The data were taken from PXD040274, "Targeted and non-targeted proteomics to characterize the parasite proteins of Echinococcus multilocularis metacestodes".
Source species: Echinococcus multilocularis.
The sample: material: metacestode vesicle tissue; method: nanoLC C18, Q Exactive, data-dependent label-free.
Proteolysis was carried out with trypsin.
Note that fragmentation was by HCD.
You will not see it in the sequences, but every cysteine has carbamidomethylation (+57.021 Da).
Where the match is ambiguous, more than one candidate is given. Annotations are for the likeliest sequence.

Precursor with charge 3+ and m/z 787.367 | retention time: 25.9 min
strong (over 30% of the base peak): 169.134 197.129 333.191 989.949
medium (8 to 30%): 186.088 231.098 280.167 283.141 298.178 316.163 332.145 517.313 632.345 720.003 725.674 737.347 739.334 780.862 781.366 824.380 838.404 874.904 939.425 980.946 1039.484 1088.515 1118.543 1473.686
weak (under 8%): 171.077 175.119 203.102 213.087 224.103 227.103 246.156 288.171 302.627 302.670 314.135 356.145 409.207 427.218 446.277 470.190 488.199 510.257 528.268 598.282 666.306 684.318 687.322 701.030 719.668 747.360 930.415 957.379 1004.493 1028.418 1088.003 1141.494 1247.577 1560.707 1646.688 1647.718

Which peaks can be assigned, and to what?
int PV-28 169.134, b2 186.088, int PV 197.129, int TE-28 203.102, int TE-18 213.087, int PE 227.103, int TE 231.098, int PVT-18 280.167, b3 283.141, int PVT 298.178, int SPE 314.135, y2-17 316.163, int TET 332.145, y2 333.191, int PEE 356.145, int PVTE 427.218, y3 446.277, int PEEN 470.190, int KEDD 488.199, y4 517.313, int PVTET 528.268, int PEENK 598.282, y5 632.345, y19^3 725.674, y12^2 737.347, y6 747.360, y13^2 780.862, precursor-18^3 781.366, y14^2 824.380, y15^2 874.904, y16-18^2 930.415, y16^2 939.425, y17-18^2 980.946, y17^2 989.949, y18^2 1039.484, y19^2 1088.003, y9 1118.543, y10 1247.577, y12 1473.686, y13 1560.707

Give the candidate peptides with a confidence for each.
NAPVTETSSPEENKEDDALWK (prob. 0.99)